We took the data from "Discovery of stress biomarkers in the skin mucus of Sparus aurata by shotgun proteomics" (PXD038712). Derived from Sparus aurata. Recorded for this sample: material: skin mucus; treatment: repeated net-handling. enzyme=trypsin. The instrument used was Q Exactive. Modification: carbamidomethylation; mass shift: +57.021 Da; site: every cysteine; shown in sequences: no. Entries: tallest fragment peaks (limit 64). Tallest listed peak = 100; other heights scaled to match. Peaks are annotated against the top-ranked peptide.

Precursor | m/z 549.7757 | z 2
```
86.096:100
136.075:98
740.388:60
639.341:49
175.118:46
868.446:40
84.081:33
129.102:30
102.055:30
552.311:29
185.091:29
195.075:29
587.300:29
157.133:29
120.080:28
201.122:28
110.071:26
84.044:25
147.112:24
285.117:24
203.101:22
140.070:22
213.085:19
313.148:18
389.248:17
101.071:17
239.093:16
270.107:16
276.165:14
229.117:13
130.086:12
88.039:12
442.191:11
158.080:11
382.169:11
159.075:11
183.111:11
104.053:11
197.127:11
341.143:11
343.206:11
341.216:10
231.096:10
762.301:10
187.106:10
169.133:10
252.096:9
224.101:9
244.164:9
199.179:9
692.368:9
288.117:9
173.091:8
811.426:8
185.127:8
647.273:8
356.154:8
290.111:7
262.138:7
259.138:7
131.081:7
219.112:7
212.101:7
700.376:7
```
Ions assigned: 175.118 -> y1 +R, 276.165 -> y2 +T, 389.248 -> y3 +L, 552.311 -> y4 +Y, 639.341 -> y5 +S, 740.388 -> y6 +T, 811.426 -> y7 +A, 868.446 -> y8 +G, 231.096 -> b2 +ET, 288.117 -> b3 +G, 259.138 -> y2-NH3, 213.085 -> b2-H2O, 270.107 -> b3-H2O, 341.143 -> b4-H2O, 442.191 -> b5-H2O, 102.055 -> a1, 203.101 -> a2, 131.081 -> internal TG-CO, 159.075 -> internal TG, 173.091 -> internal AT, 84.044 -> imm E-H2O, 86.096 -> imm L/I, 136.075 -> imm Y
Rank 1: ETGATSYLTR, firm, 99%
Modifications: none; Chemical formula: C46H75N13O18; Theoretical neutral mass: 1097.5353 Da; Bonds covered: 8 of 9; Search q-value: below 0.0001; Protein match: Tripeptidyl-peptidase 2 (TPP2, A0A671TKE1); Position in protein: 20-29; Species: Sparus aurata